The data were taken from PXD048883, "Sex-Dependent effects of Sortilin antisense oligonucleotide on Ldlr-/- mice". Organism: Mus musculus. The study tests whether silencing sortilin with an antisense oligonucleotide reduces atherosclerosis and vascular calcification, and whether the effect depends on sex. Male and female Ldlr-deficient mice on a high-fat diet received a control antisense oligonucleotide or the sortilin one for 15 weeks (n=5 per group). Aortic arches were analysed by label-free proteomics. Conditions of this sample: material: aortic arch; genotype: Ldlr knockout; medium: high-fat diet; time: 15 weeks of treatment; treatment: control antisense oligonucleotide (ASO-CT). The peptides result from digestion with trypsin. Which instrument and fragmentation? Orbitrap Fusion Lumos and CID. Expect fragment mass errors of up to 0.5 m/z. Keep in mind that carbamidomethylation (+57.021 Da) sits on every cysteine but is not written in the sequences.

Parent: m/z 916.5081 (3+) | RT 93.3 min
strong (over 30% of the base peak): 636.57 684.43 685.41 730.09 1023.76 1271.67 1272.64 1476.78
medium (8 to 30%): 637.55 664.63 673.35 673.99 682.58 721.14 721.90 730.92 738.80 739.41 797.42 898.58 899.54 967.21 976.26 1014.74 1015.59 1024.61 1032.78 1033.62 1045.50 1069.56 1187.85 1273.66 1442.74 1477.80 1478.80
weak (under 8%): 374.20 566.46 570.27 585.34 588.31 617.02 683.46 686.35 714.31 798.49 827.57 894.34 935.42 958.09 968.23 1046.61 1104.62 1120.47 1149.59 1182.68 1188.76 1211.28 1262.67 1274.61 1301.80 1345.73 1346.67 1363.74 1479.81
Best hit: LTLPDFHVPEITIPEFTIPNVNLK, probability 90%
Modifications: none
Formula: C130H203N29O36
Monoisotopic mass: 2746.4946 Da
Backbone bonds with an ion: 10 of 23
Source protein: Apolipoprotein B-100 (Apob, E9Q414)
Location: 2700-2723
Order taken from the database: L1-D5, F6-E10, P14-E15, P19-V21, N22-K24
Peak annotations: {"374.20": "y(3)", "684.43": "y(6)", "797.42": "y(7)", "898.58": "y(8)", "1045.50": "y(9)", "1271.67": "y(11)", "636.57": "y(11)(2+)", "1104.62": "y(19)(2+)", "1149.59": "b(10)", "1262.67": "b(11)", "1363.74": "b(12)", "682.58": "b(12)(2+)", "1476.78": "b(13)", "738.80": "b(13)(2+)", "976.26": "b(17)(2+)", "1032.78": "b(18)(2+)", "1187.85": "b(21)(2+)", "570.27": "y(5)-17", "1345.73": "b(12)-18", "673.35": "b(12)-18(2+)", "730.09": "b(13)-18(2+)", "967.21": "b(17)-18(2+)", "1023.76": "b(18)-18(2+)", "685.41": "y(6) isotope", "798.49": "y(7) isotope", "899.54": "y(8) isotope", "1046.61": "y(9) isotope", "1272.64": "y(11) isotope", "1477.80": "b(13) isotope"}